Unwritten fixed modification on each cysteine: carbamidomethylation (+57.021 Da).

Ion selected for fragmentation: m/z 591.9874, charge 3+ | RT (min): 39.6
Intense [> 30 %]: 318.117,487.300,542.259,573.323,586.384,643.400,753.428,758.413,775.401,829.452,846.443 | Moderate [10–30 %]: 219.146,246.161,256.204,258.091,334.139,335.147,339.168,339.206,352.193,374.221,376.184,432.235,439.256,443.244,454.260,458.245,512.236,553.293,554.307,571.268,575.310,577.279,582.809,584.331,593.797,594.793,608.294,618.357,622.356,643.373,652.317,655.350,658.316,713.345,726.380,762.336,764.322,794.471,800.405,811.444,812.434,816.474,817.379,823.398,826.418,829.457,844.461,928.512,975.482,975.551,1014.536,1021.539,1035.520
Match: KAFEVAEAVADGVIQAR, probability 99%
Mods: none; Theoretical neutral mass: 1772.9421 Da; Backbone bonds with an ion: 10 of 16; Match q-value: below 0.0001; Neutral mass: 1772.940 Da; Stretches of unproven order: K1-V5, A6-E7, A16-R17
Fragment matches: {"246.161": "y2", "374.221": "y3", "376.184": "internal FEV", "458.245": "b4-H2O", "487.300": "y4", "575.310": "b5", "594.793": "b12^2", "643.400": "y6", "758.413": "y7", "775.401": "b7", "811.444": "y8-H2O", "812.434": "y8-NH3", "829.452": "y8", "846.443": "b8", "928.512": "y9"}

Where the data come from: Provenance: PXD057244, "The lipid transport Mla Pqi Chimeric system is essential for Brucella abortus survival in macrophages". Organism of origin: Brucella abortus. Sample details: material: cell lysate; extract: Strep-tag affinity pull-down of MpcA (MagStrep XT beads). Digestion of the proteins employed trypsin. Instrument for these spectra: timsTOF Pro.